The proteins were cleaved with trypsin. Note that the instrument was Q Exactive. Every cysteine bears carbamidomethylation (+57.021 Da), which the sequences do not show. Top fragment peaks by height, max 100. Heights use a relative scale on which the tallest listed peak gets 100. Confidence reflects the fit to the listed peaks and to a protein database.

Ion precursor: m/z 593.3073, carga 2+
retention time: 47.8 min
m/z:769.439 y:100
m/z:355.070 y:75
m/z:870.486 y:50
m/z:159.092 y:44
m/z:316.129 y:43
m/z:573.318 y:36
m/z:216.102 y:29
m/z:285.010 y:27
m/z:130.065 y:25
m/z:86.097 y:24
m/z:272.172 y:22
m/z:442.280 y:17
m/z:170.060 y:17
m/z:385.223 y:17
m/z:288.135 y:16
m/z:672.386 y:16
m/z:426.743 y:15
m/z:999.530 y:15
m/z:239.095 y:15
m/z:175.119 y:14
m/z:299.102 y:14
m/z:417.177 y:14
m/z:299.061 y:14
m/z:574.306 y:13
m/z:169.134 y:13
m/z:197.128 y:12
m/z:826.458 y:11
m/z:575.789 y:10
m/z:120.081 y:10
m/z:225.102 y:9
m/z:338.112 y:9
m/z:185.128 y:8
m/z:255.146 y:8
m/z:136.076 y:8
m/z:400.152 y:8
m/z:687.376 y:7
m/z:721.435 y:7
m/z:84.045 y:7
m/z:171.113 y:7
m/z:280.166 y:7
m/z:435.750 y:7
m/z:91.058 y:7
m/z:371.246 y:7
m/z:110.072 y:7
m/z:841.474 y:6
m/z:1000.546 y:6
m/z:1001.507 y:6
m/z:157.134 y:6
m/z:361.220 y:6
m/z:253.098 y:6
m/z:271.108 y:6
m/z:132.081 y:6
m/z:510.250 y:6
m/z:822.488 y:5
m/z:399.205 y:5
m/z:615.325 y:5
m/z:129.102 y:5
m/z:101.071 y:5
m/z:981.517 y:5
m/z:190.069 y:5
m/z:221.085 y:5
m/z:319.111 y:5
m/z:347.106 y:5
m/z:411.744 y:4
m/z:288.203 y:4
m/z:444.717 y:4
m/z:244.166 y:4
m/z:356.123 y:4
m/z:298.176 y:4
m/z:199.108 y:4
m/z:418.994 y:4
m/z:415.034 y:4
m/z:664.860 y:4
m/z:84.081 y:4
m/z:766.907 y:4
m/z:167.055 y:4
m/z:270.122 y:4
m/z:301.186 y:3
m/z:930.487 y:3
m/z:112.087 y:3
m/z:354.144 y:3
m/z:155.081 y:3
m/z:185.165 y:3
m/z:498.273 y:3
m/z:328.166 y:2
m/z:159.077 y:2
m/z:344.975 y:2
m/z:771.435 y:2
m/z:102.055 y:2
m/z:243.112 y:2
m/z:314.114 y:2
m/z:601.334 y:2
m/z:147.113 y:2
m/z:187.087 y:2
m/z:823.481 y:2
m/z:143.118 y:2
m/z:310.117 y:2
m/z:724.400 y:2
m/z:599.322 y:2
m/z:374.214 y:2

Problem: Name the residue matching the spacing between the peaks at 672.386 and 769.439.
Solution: That is a gap of 97.053, so it matches proline (P) (residue mass 97.053).

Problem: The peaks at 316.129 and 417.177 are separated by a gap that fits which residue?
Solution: That is a gap of 101.048, so it matches threonine (T) (residue mass 101.048).

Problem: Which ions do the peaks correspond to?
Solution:
m/z 175.119: y1 +R
m/z 272.172: y2 +P
m/z 442.280: y4 +AV
m/z 573.318: y5 +M
m/z 672.386: y6 +V
m/z 769.439: y7 +P
m/z 385.223: y7 2+
m/z 870.486: y8 +T
m/z 435.750: y8 2+
m/z 999.530: y9 +E
m/z 316.129: b2 +WE
m/z 417.177: b3 +T
m/z 255.146: y2-NH3
m/z 426.743: y8-H2O 2+
m/z 981.517: y9-H2O
m/z 288.135: a2
m/z 143.118: int AV-CO
m/z 169.134: int PV-CO
m/z 171.113: int AV
m/z 197.128: int PV
m/z 199.108: int TP
m/z 280.166: int TPV-H2O
m/z 298.176: int TPV
m/z 399.205: int PVMA
m/z 498.273: int PVMAV
m/z 84.045: imm. E-H2O
m/z 102.055: imm. E
m/z 112.087: imm. R-NH3
m/z 159.092: imm. W

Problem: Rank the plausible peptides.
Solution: WETPVMAVPR
Match probability: 99%

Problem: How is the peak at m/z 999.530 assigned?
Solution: You are looking at y9 at m/z 999.530, which corresponds to the last 9 residues (ETPVMAVPR), charge 1+.

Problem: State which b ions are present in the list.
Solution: b2 and b3.